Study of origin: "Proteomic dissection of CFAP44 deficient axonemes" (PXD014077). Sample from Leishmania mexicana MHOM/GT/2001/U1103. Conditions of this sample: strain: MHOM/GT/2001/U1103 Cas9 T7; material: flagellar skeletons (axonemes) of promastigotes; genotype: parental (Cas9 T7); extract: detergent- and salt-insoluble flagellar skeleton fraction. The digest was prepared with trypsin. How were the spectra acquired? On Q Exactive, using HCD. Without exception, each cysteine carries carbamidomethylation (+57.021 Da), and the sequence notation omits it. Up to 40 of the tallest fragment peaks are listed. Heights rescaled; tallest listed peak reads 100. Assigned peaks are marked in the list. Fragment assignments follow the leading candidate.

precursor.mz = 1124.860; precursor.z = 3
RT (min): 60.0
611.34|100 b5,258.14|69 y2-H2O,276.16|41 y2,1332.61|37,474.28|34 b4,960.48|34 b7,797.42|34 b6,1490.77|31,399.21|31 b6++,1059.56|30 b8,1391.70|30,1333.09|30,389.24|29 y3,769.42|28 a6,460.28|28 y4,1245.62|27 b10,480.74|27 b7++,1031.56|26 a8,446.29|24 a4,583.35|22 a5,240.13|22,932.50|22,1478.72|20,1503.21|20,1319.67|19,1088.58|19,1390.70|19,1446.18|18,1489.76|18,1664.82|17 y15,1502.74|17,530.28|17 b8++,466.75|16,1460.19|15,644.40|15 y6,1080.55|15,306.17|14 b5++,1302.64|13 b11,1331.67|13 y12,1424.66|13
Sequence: RAFVHWYVGEGM[Oxidation]EEGEFSEAREDLAALEK selected as M+1
Confidence: 40%